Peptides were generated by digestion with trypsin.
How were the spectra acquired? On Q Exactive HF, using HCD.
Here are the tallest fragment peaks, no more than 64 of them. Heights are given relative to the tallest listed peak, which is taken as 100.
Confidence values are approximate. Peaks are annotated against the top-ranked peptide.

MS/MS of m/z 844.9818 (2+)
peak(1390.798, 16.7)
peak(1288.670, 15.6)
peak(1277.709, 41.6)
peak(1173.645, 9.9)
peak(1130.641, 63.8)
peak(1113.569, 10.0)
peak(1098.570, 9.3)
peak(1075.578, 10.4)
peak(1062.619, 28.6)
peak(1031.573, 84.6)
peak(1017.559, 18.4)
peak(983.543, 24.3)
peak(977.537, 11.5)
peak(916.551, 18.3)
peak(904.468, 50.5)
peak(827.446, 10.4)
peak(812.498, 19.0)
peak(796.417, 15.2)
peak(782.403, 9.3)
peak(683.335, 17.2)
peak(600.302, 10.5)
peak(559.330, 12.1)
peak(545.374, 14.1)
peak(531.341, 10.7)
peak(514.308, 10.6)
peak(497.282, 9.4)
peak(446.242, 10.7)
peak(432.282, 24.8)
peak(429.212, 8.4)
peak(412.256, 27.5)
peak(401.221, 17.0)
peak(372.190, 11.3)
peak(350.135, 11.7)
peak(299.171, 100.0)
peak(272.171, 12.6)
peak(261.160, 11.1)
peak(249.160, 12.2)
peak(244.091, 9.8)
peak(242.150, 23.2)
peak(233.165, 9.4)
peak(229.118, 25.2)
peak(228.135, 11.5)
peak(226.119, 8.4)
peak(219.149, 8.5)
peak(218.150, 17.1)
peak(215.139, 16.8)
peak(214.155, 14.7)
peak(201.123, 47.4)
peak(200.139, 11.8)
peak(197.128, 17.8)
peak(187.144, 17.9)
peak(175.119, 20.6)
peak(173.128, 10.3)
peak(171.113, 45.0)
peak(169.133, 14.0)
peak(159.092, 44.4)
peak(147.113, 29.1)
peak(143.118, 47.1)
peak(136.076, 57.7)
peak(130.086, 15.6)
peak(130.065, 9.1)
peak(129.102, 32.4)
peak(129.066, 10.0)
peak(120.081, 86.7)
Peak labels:
  147.11 y(1) +K
  218.15 y(2) +A
  432.28 y(4) +TI
  916.55 y(9)
  1031.57 y(10) +N(+0.98)
  1130.64 y(11) +V
  1277.71 y(12) +F
  1390.80 y(13) +L
  171.11 b(2) +GL
  299.17 b(3) +Q
  412.26 b(4) +L
  559.33 b(5) +F
  129.10 y(1)-H2O
  130.09 y(1)-NH3
  200.14 y(2)-H2O
  201.12 y(2)-NH3
  143.12 a(2)
  187.14 internal-LT-CO
  197.13 internal-LT-H2O
  214.16 internal-LQ-CO
  215.14 internal-LT
  233.17 internal-LF-CO
  242.15 internal-LQ
  261.16 internal-LF
  372.19 internal-GNSL
  120.08 imm(F)
Candidates:
1. GLQLFVN(+0.98)GNSLLTIAK (99%)
PTMs: deamidation on N7 | Error: -1.1 ppm | Explained intensity: 58% | Residues whose order the peaks leave open: G1-L2, G8-L12, T13-I14